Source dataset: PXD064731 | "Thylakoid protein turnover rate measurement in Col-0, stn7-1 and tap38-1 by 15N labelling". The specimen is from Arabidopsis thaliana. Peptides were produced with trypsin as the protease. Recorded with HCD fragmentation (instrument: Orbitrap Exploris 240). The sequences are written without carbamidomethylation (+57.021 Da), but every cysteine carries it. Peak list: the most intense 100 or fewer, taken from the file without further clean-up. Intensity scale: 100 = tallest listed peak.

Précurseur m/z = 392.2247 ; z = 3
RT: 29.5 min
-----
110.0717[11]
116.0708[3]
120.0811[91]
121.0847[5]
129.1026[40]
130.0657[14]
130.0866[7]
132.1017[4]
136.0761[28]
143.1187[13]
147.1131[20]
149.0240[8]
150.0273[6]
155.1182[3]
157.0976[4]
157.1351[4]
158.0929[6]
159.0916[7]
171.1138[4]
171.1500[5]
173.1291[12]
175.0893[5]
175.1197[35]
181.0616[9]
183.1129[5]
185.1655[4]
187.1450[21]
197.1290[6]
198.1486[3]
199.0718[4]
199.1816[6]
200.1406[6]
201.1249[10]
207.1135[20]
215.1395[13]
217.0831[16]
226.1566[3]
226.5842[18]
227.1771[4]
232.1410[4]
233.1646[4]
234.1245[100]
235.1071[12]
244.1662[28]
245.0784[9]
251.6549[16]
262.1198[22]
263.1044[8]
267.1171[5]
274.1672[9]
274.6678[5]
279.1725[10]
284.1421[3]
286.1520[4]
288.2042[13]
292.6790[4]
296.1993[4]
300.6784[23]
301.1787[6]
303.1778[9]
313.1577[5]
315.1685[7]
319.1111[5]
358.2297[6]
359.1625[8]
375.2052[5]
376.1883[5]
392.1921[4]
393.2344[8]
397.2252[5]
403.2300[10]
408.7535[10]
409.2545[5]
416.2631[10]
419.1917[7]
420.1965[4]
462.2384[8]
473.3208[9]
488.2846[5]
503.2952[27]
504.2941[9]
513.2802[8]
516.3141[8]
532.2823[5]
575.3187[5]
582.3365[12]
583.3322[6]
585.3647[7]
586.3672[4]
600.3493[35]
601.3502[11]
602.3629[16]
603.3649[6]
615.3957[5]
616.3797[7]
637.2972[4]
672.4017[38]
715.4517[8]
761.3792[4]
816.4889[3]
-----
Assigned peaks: y1 +R 175.1197, y2 +Q 303.1778, y3 +L 416.2631, y4 +S 503.2952, y5 +P 600.3493, y5²⁺ 300.6784, b2 +AK 200.1406, b3 +D 315.1685, b4 +F 462.2384, b5 +L 575.3187, y1-NH3 158.0929, y2-NH3 286.1520, y5-H2O 582.3365, b2-NH3 183.1129, int DFL 376.1883, immonium F 120.0811, immonium F isotope 121.0847, y5²⁺ isotope 301.1787, y4 isotope 504.2941, y5 isotope 601.3502
Candidate: AKDFLPSLQR
Reliability: near certain, 99%
Alternative assignments: none in contention
Precursor error: +1.4 ppm
Bond coverage: 8 of 9
Residues whose order the peaks leave open: A1-K2